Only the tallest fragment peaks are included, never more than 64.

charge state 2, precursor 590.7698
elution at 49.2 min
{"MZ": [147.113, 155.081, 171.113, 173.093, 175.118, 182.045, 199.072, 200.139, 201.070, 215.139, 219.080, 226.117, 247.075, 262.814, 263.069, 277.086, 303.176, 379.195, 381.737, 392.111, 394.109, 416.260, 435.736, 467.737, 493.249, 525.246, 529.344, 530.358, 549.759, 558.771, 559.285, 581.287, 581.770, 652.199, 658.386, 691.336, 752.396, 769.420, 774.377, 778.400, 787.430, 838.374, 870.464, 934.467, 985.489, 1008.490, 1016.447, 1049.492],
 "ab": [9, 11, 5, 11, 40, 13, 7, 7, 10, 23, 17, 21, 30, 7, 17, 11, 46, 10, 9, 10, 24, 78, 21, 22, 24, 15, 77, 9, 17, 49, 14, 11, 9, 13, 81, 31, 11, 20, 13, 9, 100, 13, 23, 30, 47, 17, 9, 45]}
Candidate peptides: {"MDM(+15.99)EEIIQR": "99%"}
PTMs: oxidation on M3
Elemental formula: C47H81N13O18S2
Calculated monoisotopic mass: 1179.5264 Da
Precursor mass error: -1.1 ppm
Bond coverage: 8 of 8
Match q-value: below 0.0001
From protein: Polyadenylate-binding protein-interacting protein 1 (PAIP1, Q9H074)
Organism: Homo sapiens
Neutral mass: 1179.525 Da
Stretches of unproven order: none
Interpreted peaks:
* 175.118 = y1
* 219.080 = a2
* 247.075 = b2
* 263.069 = DM(+15.99) internal
* 277.086 = M(+15.99)E internal
* 303.176 = y2
* 392.111 = DM(+15.99)E internal
* 394.109 = b3
* 416.260 = y3
* 435.736 = y7-CH4SO^2
* 467.737 = y7^2
* 493.249 = y8-CH4SO^2
* 525.246 = y8^2
* 529.344 = y4
* 558.771 = precursor-CH4SO^2
* 581.770 = precursor-H2O^2
* 652.199 = b5
* 658.386 = y5
* 769.420 = y6-H2O
* 787.430 = y6
* 870.464 = y7-CH4SO
* 934.467 = y7
* 985.489 = y8-CH4SO
* 1049.492 = y8

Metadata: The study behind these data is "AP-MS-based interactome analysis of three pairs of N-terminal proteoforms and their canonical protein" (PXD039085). The material is from Homo sapiens. Conditions of this sample: strain: HEK293T; material: cells (anti-FLAG pull-down from lysate); treatment: bait PAIP1-FLAG canonical (full-length). Cleavage enzyme: trypsin. The spectra come from Q Exactive HF, and fragmentation was by HCD.